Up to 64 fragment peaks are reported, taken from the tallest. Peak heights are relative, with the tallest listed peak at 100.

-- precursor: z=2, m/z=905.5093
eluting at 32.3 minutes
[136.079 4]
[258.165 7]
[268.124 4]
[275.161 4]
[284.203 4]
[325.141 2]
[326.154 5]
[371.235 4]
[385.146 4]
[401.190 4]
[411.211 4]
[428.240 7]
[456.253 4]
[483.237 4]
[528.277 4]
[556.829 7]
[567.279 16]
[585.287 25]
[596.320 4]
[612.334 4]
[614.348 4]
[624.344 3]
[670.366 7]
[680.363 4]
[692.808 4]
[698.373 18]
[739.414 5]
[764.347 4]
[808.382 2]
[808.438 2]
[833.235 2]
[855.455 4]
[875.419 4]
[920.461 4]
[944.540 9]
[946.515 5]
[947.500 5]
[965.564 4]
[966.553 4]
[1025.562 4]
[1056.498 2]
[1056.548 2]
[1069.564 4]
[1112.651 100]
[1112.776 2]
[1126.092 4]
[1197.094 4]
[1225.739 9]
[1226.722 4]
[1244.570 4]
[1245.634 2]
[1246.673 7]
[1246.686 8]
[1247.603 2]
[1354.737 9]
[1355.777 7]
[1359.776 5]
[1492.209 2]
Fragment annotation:
  1112.651 y10
  556.829 y10++
  1225.739 y11 +I
  456.253 b5
  585.287 b6 +E
  698.373 b7 +I
  268.124 b3-H2O
  567.279 b6-H2O
  680.363 b7-H2O
Top hit: GDLGIEIPAPQVFVVQK
Match probability: 0.90
Modified residues: none; Mass error: +0.2 ppm; Bonds covered: 3 of 16; Observed mass: 1809.004 Da

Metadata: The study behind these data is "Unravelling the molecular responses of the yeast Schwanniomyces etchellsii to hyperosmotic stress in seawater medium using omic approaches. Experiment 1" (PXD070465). Conditions of this sample: organism: Schwanniomyces etchellsii; strain: CECT 11406; material: yeast cells. enzyme=trypsin. Source instrument: TripleTOF 6600+.